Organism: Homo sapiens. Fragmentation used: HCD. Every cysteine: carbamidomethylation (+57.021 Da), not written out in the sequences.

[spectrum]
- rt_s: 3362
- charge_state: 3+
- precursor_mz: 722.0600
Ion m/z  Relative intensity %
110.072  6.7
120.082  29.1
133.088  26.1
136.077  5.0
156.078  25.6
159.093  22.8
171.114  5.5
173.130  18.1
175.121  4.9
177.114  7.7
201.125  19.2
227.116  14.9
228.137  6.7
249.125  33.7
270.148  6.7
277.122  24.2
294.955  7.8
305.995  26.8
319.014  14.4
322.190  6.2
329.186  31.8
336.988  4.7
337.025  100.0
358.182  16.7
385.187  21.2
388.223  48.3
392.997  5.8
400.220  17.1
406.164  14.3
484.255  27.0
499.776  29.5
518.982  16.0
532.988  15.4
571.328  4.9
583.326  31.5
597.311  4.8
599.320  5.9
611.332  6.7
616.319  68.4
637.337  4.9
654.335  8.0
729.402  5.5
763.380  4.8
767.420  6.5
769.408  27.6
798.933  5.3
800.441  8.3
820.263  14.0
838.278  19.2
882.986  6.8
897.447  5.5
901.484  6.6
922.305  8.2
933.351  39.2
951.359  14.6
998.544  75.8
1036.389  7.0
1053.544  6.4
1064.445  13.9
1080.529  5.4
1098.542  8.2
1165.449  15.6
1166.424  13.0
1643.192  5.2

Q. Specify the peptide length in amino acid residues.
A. Peptide length = 22 residues.

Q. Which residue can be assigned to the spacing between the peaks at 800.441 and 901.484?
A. Measured gap 101.043 versus residue mass 101.048: a match to threonine (T).

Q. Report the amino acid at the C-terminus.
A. Lysine [K].

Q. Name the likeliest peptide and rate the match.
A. SLQAPAPLM[+15.9949]AGLPTALPMPSGK (99%)

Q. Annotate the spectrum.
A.
  388.223 y4
  616.319 y6
  729.402 y7
  800.441 y8
  901.484 y9
  998.544 y10
  499.776 y10++
  798.933 y16++
  882.986 y18++
  201.125 b2
  329.186 b3
  400.220 b4
  1053.544 b11
  173.130 a2
  270.148 internal PTA
  358.182 internal PLM[+15.9949]
  597.311 internal PAPLM[+15.9949]A
  611.332 internal PTALPM

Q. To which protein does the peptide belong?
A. Terminal nucleotidyltransferase 4A (TENT4A, Q5XG87), residues 636 to 657.